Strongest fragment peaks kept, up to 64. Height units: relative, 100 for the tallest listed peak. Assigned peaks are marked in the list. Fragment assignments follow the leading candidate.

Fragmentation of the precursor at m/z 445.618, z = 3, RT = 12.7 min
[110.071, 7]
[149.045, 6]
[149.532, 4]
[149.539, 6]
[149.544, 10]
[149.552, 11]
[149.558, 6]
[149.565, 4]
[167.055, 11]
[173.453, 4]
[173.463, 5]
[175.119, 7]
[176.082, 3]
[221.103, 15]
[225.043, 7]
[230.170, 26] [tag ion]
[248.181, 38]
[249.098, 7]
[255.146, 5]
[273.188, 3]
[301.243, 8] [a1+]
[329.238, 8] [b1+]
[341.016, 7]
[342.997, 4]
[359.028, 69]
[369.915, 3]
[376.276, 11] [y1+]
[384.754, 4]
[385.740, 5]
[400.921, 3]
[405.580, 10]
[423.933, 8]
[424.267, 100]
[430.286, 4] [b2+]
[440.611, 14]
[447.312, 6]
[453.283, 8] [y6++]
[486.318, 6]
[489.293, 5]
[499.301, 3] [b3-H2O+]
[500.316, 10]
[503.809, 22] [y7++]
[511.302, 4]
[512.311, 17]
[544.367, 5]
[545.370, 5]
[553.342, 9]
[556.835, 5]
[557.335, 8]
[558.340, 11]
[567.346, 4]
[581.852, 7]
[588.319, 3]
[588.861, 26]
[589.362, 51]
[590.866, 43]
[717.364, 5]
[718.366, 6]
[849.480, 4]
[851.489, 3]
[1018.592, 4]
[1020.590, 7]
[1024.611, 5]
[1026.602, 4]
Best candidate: [+229.1629]-VTSVVPFK[+229.1629]
Assignment confidence: 0.65
Also possible: another sequence or form, probability 0.35
Measured neutral mass: 1333.832 Da

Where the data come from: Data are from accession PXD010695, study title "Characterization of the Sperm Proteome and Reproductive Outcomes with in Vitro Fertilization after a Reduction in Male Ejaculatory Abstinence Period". Derived from Homo sapiens. The peptides result from digestion with trypsin. Setup: Orbitrap Fusion, HCD.